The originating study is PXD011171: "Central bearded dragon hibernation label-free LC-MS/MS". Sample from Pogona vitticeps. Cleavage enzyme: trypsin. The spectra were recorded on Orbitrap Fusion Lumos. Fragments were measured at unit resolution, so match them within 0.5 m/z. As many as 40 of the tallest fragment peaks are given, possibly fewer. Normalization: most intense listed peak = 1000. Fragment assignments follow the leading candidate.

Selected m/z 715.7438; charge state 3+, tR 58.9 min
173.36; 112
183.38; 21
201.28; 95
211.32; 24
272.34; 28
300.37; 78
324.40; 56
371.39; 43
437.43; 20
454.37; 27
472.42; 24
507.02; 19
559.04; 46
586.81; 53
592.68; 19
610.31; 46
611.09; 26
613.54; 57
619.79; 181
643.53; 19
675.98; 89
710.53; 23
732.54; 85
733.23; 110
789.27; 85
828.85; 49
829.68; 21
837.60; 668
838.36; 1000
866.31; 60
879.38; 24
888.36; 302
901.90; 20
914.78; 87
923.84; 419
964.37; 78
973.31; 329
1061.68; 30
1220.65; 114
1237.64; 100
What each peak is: 613.54 y5 | 1237.64 y10 | 619.79 y10++ | 675.98 y11++ | 732.54 y12++ | 789.27 y13++ | 837.60 y14++ | 888.36 y15++ | 923.84 y16++ | 973.31 y17++ | 201.28 b2 | 300.37 b3 | 371.39 b4 | 472.42 b5 | 914.78 y16-H2O++ | 964.37 y17-H2O++ | 183.38 b2-H2O | 454.37 b5-H2O | 173.36 a2
Rank 1: SIVATPILIPENQRPPFPR
Match probability: 0.99
Alternatives: nothing close
Elemental formula: C99H161N27O26 | Calculated mass: 2144.2106 Da | Matched intensity: 61% | Bonds covered: 9 of 18 | From protein: Cadherin-13 (CDH13, A0A6J0UAB1) | Protein's organism: Pogona vitticeps | Neutral mass: 2144.210 Da | Order not shown by the fragments: S1-I2, P10-R14, P15-R19